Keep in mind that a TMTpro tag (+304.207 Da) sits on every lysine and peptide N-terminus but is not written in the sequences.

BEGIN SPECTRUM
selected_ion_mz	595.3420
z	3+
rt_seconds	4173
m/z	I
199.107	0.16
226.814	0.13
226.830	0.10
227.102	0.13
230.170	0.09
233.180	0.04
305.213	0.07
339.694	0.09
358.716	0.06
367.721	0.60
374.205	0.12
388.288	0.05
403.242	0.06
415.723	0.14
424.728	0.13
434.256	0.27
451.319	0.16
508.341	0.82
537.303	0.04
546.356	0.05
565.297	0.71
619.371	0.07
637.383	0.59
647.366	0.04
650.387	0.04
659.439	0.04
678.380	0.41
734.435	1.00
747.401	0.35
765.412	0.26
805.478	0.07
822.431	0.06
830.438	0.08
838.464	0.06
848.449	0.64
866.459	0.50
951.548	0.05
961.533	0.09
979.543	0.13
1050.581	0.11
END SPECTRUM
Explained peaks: 451.319 is y1, 508.341 is y2, 637.383 is y3, 734.435 is y4, 367.721 is y4 2+, 805.478 is y5, 403.242 is y5 2+, 434.256 is b1, 565.297 is b2, 678.380 is b3, 765.412 is b4, 866.459 is b5, 979.543 is b6, 1050.581 is b7, 619.371 is y3-H2O, 358.716 is y4-H2O 2+, 747.401 is b4-H2O, 848.449 is b5-H2O, 961.533 is b6-H2O, 537.303 is a2, 650.387 is a3, 838.464 is a5, 951.548 is a6, 199.107 is int PE-CO, 227.102 is int PE, 305.213 is whole tag
Suggested sequence: EMLSTLAPEGK
Estimated confidence: 99%
Elemental formula: C66[13C]14H136N14[15N]4O24S; Calculated monoisotopic mass: 1783.0047 Da; Error: -0.3 ppm; Share of listed intensity explained: 87%; Bond coverage: 10 of 10; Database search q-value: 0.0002; Species: Bdellovibrio bacteriovorus; Order not shown by the fragments: none

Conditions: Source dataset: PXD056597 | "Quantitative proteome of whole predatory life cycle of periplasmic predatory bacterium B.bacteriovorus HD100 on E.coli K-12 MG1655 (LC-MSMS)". The specimen is from Bdellovibrio bacteriovorus HD100. Proteolytic enzyme: trypsin. The experiment used Orbitrap Fusion Lumos as its mass spectrometer.